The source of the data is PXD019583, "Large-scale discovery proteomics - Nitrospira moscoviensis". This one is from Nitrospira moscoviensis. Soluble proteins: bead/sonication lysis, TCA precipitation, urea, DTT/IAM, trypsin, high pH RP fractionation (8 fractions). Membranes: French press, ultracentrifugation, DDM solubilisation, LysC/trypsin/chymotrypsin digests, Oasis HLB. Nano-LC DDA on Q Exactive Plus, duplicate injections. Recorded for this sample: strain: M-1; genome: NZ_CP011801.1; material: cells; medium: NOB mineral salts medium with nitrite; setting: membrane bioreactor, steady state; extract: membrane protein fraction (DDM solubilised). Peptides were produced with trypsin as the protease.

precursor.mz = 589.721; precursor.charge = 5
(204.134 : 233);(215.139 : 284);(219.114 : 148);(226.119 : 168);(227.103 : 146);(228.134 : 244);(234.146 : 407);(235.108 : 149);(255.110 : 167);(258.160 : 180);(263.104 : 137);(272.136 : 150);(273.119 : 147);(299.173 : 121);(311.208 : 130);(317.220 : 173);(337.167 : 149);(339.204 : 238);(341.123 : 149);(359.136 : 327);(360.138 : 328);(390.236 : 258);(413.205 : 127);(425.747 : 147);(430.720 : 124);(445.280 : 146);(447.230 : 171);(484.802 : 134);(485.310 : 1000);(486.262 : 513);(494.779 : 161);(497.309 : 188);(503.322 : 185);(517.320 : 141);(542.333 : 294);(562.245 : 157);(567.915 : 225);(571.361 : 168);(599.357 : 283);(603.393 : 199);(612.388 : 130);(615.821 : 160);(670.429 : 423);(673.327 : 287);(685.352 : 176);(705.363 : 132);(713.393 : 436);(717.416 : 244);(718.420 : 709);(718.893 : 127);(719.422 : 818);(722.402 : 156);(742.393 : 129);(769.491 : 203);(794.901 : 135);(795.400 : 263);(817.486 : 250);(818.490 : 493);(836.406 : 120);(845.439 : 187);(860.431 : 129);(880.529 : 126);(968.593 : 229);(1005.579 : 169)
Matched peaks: no assignments
Hits: no peptide assigned
Neutral mass: 2943.569 Da